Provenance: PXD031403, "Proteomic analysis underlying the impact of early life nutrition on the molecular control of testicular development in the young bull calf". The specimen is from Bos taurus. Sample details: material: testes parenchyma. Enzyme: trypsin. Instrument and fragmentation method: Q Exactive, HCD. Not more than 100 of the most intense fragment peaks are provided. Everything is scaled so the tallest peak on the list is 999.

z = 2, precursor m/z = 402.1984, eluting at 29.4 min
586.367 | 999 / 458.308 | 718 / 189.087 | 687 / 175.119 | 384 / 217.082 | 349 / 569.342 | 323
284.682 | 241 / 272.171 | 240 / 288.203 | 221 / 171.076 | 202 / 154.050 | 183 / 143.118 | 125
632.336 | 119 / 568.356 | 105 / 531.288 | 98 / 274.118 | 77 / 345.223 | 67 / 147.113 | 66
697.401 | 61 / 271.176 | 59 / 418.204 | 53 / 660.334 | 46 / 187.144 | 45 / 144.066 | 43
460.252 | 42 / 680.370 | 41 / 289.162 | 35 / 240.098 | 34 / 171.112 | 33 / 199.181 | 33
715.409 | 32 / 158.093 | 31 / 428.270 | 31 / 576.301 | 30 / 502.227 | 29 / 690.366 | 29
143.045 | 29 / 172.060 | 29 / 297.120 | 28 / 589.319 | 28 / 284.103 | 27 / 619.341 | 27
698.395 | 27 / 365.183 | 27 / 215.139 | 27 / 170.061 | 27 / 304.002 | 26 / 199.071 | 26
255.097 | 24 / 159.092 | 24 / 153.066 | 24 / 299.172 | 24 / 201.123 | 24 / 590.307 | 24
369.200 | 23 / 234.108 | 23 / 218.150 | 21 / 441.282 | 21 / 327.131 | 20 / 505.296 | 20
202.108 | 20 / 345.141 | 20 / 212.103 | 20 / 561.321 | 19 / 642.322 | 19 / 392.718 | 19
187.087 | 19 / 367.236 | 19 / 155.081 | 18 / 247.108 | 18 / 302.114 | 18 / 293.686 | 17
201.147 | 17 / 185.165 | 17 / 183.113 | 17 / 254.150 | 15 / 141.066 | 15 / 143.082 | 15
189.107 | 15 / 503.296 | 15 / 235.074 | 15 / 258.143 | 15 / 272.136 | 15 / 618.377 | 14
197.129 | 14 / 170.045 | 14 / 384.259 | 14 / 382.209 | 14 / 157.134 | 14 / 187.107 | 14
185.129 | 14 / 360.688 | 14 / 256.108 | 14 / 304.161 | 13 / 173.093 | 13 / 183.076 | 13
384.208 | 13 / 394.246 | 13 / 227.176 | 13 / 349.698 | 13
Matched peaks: 175.119 -> y1; 288.203 -> y2; 345.223 -> y3; 460.252 -> y4; 531.288 -> y5; 660.334 -> y6; 144.066 -> b1; 158.093 -> y1-NH3; 271.176 -> y2-NH3; 642.322 -> y6-H2O; 255.097 -> b2-H2O
Suggested sequence: (ac)-TEADGLR (0.90)
Modifications: acetylation on the N-terminus | Formula: C32H54N10O14 | Theoretical neutral mass: 802.3821 Da | Mass error: +0.2 ppm | Explained intensity: 15% | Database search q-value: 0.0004 | Neutral mass: 802.382 Da